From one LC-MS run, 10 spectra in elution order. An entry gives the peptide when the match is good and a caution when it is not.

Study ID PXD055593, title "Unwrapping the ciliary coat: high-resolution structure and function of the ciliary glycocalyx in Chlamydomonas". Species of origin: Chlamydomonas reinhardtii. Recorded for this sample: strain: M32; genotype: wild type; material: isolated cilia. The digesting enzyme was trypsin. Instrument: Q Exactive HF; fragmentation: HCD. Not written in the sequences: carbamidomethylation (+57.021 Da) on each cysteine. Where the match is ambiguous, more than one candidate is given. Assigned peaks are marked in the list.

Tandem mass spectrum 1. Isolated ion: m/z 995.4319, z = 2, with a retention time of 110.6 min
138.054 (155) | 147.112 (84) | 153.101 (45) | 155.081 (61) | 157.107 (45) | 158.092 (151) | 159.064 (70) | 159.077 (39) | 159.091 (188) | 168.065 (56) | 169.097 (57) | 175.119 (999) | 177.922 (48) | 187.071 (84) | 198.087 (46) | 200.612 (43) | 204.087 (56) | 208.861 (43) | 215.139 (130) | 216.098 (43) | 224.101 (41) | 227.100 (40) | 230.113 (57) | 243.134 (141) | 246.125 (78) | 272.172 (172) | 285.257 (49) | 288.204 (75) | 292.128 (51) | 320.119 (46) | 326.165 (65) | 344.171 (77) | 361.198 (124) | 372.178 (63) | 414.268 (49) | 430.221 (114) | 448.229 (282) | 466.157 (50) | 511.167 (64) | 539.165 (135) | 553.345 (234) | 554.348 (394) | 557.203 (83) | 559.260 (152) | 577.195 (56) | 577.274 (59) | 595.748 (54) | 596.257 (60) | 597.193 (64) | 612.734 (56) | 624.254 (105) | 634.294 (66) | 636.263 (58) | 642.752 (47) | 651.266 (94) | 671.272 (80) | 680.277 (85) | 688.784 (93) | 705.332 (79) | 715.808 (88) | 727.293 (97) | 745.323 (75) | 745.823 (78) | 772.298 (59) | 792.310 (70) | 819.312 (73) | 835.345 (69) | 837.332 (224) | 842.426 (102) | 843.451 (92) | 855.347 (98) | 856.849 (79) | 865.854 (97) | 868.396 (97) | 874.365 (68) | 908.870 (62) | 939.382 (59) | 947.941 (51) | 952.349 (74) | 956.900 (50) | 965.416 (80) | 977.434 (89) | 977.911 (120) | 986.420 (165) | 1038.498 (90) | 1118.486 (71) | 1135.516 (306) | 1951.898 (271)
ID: unassigned

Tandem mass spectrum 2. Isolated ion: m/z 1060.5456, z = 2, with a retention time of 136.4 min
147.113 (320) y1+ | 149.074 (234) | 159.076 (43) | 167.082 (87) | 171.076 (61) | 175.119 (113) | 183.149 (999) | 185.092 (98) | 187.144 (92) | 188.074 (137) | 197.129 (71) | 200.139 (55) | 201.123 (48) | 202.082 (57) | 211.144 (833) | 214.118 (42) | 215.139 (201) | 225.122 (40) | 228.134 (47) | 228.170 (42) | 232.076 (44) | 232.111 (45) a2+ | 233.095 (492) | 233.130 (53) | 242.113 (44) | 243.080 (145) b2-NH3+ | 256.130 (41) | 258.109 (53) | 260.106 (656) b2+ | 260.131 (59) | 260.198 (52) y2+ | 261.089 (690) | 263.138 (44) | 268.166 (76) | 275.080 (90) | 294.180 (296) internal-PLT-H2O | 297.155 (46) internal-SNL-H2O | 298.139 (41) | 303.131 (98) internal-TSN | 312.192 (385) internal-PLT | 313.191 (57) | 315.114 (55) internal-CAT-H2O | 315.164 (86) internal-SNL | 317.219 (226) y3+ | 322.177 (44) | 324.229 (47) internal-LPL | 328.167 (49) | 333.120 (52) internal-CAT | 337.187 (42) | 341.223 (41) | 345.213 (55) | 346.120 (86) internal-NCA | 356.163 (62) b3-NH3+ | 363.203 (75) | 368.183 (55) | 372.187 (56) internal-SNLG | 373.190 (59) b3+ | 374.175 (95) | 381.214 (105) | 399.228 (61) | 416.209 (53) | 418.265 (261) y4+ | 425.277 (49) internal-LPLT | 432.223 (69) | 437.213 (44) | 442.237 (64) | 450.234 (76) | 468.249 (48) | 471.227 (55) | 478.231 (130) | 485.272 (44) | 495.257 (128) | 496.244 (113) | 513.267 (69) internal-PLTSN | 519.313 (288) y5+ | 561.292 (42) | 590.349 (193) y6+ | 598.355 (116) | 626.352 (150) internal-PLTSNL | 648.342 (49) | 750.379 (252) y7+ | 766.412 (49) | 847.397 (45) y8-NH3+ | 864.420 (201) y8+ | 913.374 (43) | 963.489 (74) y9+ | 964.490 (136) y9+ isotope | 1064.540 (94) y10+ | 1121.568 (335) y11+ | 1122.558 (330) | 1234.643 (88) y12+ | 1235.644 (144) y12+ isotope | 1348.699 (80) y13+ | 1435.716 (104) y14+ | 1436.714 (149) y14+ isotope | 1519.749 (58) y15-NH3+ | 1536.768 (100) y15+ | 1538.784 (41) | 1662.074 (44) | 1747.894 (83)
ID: MQLPLTSNLGTVNCATTGIK as its M+1 isotope
Chance of being right: 40%
Also possible: MQ[Deamidated]LPLTSNLGTVNCATTGIK, probability 20%; MQLPLTSN[Deamidated]LGTVNCATTGIK, probability 10%

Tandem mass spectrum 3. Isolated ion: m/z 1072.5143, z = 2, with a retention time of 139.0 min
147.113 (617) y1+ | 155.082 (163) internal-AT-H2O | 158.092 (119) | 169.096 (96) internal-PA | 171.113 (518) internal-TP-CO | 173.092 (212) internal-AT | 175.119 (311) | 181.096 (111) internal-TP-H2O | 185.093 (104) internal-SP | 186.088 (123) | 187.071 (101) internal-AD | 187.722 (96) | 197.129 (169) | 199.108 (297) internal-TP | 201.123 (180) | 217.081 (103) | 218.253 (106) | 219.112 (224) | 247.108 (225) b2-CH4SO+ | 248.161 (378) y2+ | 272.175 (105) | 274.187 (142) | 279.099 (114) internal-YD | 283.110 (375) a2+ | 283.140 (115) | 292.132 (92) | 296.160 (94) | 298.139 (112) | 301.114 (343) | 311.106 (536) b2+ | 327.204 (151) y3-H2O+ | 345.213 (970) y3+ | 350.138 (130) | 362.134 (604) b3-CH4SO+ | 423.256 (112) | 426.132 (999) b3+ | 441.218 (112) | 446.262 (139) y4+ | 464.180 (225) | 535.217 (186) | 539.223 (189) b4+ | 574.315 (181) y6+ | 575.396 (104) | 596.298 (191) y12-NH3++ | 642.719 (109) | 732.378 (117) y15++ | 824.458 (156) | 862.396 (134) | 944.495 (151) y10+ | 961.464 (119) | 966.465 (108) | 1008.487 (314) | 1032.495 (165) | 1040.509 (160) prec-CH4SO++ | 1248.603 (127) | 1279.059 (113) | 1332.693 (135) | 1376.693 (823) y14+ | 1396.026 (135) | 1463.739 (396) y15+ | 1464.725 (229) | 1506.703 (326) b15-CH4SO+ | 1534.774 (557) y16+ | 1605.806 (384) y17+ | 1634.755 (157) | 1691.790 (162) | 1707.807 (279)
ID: M[Oxidation]YDLAASPAEILAADGATPTK and a sodium ion in place of a proton (+21.982 Da), position not fixed by the fragments
Chance of being right: 90%

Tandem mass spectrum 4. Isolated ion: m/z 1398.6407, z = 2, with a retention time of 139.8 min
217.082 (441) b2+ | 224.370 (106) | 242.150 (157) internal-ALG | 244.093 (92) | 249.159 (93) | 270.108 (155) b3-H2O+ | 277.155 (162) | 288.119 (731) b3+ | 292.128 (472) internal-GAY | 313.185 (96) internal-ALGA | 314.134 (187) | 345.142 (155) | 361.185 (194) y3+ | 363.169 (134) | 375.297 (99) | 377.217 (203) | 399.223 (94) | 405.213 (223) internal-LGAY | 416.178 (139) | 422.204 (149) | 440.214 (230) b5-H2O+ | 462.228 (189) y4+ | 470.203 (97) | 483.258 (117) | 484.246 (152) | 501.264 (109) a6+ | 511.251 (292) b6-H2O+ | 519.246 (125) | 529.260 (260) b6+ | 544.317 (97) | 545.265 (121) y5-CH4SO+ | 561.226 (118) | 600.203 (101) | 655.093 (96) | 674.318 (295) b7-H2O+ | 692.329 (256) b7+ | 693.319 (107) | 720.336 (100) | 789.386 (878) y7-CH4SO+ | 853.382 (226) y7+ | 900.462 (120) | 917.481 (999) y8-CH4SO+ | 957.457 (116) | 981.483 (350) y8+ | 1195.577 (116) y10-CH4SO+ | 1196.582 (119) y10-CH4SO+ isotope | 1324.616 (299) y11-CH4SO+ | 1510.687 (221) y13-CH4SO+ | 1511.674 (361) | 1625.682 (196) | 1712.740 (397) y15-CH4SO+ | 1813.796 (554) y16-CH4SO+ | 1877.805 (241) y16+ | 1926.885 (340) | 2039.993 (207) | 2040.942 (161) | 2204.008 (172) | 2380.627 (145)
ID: TDALGAYLLTSDADEYDKPFM[Oxidation]TGER as its M+1 isotope
Chance of being right: 90%
Mods: oxidation on M21
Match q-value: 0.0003
Residues the ladder does not order: T1-D2, L4-A6, T10-D17, P19-M21, G23-R25

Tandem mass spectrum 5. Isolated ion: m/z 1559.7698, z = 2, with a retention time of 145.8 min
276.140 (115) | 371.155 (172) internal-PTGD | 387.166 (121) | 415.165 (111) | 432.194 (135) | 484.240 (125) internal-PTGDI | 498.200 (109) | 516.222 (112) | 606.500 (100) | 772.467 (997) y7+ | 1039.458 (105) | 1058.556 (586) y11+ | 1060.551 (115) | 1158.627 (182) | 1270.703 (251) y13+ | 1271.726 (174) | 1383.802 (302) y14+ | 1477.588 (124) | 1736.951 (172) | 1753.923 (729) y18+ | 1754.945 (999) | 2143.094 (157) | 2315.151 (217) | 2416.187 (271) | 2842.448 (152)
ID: GN[Deamidated]VQM[Oxidation]GVTATCEVPTGDILVGGGDGSLQVLR as its M+1 isotope
Chance of being right: 35%
Also possible: GNVQM[Oxidation]GVTATCEVPTGDILVGGGDGSLQVLR as its M+2 isotope, probability 20%; GNVQ[Deamidated]M[Oxidation]GVTATCEVPTGDILVGGGDGSLQVLR as its M+1 isotope, probability 5%

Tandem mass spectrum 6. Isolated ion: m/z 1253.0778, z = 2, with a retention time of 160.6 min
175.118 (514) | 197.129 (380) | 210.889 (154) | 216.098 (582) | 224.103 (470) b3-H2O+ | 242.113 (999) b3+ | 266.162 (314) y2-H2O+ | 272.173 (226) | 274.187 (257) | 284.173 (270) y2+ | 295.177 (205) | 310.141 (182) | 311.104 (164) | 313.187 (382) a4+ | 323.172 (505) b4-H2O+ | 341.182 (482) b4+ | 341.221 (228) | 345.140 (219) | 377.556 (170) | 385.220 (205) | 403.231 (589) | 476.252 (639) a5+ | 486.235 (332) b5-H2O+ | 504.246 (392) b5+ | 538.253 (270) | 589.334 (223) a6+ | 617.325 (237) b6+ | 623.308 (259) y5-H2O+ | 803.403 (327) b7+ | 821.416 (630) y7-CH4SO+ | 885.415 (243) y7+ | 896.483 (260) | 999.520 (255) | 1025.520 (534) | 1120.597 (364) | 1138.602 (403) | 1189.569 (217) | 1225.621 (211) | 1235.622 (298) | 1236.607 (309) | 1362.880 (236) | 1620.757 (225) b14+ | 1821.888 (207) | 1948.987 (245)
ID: PGSVYIWEFESEPVPM[Oxidation]ELDHK
Chance of being right: 90%
Mods: oxidation on M16
Precursor mass error: -6.4 ppm
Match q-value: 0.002
Protein: 5'-nucleotidase (CHLRE_03g180450v5, A0A2K3DXP6)
Residues: 484-504
Taxon: Chlamydomonas reinhardtii
Residues the ladder does not order: P1-S3, E8-V14, P15-D19, H20-K21

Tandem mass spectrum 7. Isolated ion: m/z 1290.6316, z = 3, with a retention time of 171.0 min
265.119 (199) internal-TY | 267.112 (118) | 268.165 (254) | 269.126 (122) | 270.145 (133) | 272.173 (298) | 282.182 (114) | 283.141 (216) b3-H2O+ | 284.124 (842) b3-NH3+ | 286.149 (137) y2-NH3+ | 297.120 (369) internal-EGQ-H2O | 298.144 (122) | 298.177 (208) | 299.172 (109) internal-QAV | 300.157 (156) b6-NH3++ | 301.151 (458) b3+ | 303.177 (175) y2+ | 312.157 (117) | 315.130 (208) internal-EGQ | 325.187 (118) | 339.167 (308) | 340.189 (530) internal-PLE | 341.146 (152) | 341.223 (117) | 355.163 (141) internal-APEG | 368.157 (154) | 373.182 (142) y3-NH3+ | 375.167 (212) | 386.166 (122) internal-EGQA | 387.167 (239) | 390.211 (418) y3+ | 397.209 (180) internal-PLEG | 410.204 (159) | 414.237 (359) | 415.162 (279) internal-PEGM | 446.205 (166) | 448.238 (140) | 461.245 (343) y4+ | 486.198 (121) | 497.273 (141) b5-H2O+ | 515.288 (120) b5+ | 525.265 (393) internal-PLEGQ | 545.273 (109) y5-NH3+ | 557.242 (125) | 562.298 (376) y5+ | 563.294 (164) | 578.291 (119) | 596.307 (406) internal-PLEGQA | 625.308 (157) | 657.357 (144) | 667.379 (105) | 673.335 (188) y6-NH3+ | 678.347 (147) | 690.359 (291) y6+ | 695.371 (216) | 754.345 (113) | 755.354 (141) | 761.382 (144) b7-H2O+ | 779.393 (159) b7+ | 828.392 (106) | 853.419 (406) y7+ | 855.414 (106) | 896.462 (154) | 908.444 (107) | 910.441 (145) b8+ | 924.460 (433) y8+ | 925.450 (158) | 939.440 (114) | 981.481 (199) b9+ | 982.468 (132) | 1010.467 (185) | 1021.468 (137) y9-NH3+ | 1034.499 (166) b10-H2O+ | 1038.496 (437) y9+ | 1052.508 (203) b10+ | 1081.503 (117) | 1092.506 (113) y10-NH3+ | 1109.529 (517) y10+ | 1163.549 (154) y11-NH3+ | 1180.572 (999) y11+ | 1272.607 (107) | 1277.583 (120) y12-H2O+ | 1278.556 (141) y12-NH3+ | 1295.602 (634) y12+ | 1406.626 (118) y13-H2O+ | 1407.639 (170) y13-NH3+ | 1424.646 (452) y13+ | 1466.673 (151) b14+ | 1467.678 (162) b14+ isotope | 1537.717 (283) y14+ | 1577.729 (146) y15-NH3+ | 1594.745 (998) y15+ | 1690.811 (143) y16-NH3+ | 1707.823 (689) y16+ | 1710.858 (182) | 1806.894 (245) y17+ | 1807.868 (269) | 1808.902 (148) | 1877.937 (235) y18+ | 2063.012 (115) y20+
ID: GKDTLTYMAAPEGMPLEGQAVLGLEDAANAYQTASQR as its M+2 isotope
Chance of being right: 95%
Mods: none
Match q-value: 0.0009
Protein: Uncharacterized protein (CHLRE_12g485000v5, A8JHR6)
Residues: 160-196
Taxon: Chlamydomonas reinhardtii
Residues the ladder does not order: G1-D3, T4-L5, T6-Y7, P11-M14, P15-E17, G18-Q19, Q36-R37

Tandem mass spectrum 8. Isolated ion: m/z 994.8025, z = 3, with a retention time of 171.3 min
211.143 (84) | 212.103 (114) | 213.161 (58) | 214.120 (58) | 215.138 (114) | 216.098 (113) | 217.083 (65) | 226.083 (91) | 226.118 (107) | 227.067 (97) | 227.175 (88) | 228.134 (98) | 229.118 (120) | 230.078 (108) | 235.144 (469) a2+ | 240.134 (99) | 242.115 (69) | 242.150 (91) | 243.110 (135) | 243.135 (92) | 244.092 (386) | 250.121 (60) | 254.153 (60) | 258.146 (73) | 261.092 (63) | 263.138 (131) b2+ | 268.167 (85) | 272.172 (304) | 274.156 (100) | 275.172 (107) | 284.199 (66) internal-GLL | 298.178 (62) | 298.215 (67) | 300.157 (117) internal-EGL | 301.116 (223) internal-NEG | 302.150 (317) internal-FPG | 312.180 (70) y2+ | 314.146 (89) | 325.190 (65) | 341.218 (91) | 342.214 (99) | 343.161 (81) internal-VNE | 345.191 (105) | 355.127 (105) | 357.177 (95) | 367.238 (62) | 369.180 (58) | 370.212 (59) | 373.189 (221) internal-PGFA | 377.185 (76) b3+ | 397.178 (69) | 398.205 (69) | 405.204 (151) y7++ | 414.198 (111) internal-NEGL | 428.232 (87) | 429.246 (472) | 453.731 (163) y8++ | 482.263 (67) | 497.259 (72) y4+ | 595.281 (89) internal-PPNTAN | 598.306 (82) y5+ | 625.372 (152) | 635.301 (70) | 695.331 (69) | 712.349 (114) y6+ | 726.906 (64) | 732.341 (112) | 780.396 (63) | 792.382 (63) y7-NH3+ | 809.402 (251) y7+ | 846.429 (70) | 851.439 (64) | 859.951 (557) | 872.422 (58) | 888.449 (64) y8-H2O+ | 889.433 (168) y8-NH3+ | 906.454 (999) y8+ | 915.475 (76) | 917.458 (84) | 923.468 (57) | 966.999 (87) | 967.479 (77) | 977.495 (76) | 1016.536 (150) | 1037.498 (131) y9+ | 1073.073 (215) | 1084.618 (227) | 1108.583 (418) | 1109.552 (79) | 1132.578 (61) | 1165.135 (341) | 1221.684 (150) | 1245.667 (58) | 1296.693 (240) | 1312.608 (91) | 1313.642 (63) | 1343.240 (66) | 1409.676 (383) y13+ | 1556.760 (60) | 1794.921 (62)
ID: YVNEGLLDNMEFFPGFAMPPNTANHR as its M+1 isotope
Chance of being right: 85%
Mods: none
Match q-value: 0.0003
Residues the ladder does not order: Y1-V2, E4-F13, P14-A17, A23-N24, H25-R26

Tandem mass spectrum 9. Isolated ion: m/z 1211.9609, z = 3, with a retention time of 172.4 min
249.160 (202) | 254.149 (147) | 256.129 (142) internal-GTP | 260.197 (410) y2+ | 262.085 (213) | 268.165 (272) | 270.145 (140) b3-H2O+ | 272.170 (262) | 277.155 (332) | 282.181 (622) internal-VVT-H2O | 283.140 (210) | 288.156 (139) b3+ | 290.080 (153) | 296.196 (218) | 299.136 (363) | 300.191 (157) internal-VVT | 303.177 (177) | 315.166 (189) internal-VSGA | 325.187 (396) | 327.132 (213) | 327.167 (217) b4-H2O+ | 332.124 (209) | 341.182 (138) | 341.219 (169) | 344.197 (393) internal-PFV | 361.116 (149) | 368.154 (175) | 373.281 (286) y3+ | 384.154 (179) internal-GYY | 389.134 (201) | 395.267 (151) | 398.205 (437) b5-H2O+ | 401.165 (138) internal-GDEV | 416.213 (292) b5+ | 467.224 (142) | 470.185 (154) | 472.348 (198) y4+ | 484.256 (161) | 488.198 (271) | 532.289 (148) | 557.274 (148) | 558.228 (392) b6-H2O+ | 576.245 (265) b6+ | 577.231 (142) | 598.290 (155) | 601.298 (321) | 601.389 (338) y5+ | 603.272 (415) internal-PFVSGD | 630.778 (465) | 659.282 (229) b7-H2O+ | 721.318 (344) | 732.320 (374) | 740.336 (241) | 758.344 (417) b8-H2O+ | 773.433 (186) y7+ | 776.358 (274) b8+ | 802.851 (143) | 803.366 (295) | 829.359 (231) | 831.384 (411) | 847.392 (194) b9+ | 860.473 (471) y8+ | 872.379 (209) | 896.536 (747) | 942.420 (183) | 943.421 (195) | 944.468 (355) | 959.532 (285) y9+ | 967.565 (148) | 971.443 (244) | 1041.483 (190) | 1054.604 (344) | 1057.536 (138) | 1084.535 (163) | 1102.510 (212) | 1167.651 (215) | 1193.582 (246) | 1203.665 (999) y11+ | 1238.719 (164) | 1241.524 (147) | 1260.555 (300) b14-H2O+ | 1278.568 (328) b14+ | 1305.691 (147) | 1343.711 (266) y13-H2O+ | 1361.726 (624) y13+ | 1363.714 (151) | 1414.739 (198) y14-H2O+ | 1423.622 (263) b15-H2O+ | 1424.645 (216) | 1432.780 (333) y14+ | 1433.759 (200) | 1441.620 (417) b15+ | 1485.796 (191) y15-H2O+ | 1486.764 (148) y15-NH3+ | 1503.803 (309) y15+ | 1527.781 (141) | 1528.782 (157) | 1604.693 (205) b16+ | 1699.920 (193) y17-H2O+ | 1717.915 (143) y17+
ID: TVSGACTVASDATGYYLVVTLAAGTPFVSGDEVLIK as its M+1 isotope
Chance of being right: 99%
Mods: only the fixed ones
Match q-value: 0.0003
Residues the ladder does not order: T1-S3, G4-A5, T7-V8, S10-G14, L17-V19, T20-L21, G24-T25, P26-F27, G30-D31, I35-K36

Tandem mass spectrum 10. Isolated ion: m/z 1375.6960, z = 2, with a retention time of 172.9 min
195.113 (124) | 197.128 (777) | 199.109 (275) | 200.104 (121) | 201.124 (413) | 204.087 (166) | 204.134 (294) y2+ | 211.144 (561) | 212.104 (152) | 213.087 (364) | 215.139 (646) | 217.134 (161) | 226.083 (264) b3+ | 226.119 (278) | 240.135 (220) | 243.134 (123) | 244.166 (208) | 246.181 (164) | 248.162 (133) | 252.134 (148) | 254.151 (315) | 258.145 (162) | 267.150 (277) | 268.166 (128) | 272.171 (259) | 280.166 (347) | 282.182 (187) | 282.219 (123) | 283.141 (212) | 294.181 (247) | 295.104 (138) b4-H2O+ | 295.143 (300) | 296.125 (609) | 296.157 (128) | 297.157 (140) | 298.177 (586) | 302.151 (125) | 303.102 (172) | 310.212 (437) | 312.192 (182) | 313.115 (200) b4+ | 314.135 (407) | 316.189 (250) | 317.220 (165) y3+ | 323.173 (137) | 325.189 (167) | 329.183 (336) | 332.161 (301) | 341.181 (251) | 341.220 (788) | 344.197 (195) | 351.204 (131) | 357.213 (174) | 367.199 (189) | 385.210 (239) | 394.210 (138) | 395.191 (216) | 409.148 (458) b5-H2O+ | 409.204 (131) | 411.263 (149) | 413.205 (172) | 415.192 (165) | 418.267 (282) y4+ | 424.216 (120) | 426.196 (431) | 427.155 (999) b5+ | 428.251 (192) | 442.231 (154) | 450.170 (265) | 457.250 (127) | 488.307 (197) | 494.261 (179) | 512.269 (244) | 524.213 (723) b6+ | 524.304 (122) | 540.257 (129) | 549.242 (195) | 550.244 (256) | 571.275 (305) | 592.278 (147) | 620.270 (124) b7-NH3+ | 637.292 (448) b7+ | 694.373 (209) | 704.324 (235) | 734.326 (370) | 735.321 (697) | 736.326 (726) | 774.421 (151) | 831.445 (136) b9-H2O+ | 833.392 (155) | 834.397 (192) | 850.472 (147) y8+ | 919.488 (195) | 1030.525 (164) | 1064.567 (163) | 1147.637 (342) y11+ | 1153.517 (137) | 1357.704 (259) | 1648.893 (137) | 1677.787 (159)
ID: AN[Ammonia-loss]GSNPLVLFSGDAYNPSLMSTITLGK
Chance of being right: 35%